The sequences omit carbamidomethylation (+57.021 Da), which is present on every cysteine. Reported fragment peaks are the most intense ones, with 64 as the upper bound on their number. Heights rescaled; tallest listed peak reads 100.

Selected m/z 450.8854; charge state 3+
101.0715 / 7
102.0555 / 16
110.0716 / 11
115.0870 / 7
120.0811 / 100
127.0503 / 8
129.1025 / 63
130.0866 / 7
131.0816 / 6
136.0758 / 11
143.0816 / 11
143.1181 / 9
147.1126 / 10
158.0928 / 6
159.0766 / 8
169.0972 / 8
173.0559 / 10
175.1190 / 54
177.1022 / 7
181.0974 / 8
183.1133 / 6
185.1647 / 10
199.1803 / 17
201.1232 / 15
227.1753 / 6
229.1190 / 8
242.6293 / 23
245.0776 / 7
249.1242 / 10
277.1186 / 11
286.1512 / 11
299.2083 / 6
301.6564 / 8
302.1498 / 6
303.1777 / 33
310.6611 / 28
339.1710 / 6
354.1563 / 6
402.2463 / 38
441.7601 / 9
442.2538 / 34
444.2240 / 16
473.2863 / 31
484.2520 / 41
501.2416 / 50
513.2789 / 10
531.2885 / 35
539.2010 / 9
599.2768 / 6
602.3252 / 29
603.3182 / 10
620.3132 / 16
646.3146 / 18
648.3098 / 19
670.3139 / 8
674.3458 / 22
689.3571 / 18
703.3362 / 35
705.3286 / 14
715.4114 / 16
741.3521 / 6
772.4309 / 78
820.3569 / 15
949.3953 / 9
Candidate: SRAEGFGDEVQR (very high, 99%)
Modified residues: none; Formula: C55H87N19O21; Calculated mass: 1349.6324 Da; Precursor mass error: +1.5 ppm; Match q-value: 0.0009; Measured neutral mass: 1349.634 Da
Assignments:
175.1190	y(1)
303.1777	y(2)
402.2463	y(3)
531.2885	y(4)
646.3146	y(5)
703.3362	y(6)
158.0928	b(3)(2+)
444.2240	b(4)
501.2416	b(5)
648.3098	b(6)
705.3286	b(7)
820.3569	b(8)
949.3953	b(9)
286.1512	y(2)-17
513.2789	y(4)-18
620.3132	a(6)
101.0715	Q immonium
102.0555	E immonium
120.0811	F immonium

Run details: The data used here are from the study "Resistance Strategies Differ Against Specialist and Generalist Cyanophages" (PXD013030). Recorded for this sample: organism: Synechococcus; treatment: cyanophage infection. Protease: trypsin. Mass spectrometer Q Exactive, fragmentation HCD.